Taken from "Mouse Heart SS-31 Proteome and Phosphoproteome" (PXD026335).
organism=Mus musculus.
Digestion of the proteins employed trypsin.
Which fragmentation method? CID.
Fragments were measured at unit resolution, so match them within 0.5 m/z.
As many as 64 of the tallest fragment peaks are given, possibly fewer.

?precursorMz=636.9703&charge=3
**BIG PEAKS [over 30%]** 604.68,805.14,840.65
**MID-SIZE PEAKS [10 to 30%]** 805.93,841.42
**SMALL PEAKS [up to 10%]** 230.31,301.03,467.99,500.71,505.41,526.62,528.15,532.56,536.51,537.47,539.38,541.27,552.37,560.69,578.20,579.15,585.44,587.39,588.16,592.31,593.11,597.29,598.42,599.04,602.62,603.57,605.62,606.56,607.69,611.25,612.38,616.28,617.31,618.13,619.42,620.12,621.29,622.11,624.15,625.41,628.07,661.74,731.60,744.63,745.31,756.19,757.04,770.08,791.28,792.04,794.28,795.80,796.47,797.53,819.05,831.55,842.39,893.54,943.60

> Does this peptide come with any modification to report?
Yes: phosphorylation on T6.

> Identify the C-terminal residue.
K, that is, lysine.

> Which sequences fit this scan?
TQAPPT[Phospho]PDKVQMTWTK (prob. 95%)

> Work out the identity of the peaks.
301.03 b3 | 578.20 b6-98 | 604.68 prec-98^3+ | 617.31 y10^2+ | 805.14 y13^2+ | 840.65 y14^2+

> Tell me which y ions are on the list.
y10, y13 and y14.